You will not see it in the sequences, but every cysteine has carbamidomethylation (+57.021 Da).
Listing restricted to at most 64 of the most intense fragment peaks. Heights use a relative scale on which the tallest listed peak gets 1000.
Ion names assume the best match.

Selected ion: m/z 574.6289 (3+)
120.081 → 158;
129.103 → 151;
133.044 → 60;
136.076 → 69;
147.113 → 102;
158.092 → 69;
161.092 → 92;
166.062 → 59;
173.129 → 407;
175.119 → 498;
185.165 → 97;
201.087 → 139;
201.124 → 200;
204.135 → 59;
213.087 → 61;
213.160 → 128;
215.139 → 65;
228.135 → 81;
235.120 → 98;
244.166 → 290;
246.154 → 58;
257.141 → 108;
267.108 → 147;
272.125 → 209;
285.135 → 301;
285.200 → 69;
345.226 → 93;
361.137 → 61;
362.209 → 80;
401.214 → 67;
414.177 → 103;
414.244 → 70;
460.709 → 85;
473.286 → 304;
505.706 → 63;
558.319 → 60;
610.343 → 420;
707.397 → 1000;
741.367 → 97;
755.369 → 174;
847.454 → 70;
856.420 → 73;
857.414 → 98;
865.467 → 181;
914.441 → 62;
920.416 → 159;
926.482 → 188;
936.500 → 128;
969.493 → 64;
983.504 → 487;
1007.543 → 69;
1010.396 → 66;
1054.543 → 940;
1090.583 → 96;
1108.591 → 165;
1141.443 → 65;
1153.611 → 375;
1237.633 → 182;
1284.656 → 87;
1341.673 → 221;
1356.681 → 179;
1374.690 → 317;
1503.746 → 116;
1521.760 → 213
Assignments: 707.397 -> y6, 175.119 -> y1, 610.343 -> y5, 173.129 -> a2, 1374.690 -> y13, 473.286 -> y4, 285.135 -> FH internal, 1521.760 -> y14, 201.124 -> b2, 1237.633 -> y12, 865.467 -> y8, 1356.681 -> y13-H2O, 1108.591 -> y11, 120.081 -> imm F, 267.108 -> HE internal, 936.500 -> y9, 1503.746 -> y14-H2O, 257.141 -> FH-CO internal, 414.177 -> FHE internal, 857.414 -> b8, 235.120 -> PH internal, 1090.583 -> y11-H2O, 345.226 -> y3, 228.135 -> QV internal, 847.454 -> y8-H2O, 1007.543 -> y10, 158.092 -> y1-NH3, 914.441 -> b9, 246.154 -> y2
Suggested sequence: TVFHETAAGTPHQVAR
Reliability: 0.99
PTMs: none | Formula: C75H116N24O23 | Backbone bonds with an ion: 14 of 15 | Taxon: Streptomyces rimosus | Order not fixed by the main ion series: T1-V2

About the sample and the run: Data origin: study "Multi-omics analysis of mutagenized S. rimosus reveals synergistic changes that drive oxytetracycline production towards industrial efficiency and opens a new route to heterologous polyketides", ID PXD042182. The sample analysed here came from Streptomyces rimosus subsp. rimosus. Sample details: material: cells. Protease used: trypsin. Recorded on Q Exactive HF. Fragment m/z values are singly charged equivalents where a charge could be assigned, and as recorded otherwise.